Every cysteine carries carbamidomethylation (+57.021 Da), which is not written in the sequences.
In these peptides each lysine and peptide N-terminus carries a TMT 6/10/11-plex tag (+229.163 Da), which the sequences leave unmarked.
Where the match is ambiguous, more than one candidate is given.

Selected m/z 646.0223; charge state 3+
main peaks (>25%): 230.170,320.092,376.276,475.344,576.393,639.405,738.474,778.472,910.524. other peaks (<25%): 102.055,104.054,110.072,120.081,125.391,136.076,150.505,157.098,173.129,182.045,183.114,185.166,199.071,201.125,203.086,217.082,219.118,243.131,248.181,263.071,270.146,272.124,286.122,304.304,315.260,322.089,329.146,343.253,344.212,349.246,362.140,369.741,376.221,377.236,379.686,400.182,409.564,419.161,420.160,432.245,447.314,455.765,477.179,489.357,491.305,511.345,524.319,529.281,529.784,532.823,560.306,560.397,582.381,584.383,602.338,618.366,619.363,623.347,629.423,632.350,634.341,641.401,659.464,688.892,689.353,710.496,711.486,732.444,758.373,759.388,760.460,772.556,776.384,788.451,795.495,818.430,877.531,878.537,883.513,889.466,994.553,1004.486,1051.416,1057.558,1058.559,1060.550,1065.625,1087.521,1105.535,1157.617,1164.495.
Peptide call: MAQESLDTVLQDK
How sure: 0.99
Other contenders: none
Modifications: only the fixed ones | Elemental formula: C77[13C]8H144N18[15N]2O28S | Matched intensity: 28% | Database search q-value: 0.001
What each peak is:
y1	376.276
tag ion	230.170
y3	619.363
y2	491.305
y4	732.444
b5	776.384
b8-H2O	1087.521
b4	689.353
y3-NH3	602.338
b7	1004.486
b3	560.306
internal AQE	329.146
imm(M)	104.054
b6	889.466
b8	1105.535
b5-H2O	758.373
imm(E)	102.055
b2	432.245

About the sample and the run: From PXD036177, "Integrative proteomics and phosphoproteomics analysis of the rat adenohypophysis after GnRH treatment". In terms of species, the sample is from Rattus norvegicus. Sample details: material: adenohypophysis; multiplexed conditions: negative control and GnRH (gonadorelin) treated. The digesting enzyme was trypsin. Instrument: Q Exactive HF (fragmentation by HCD).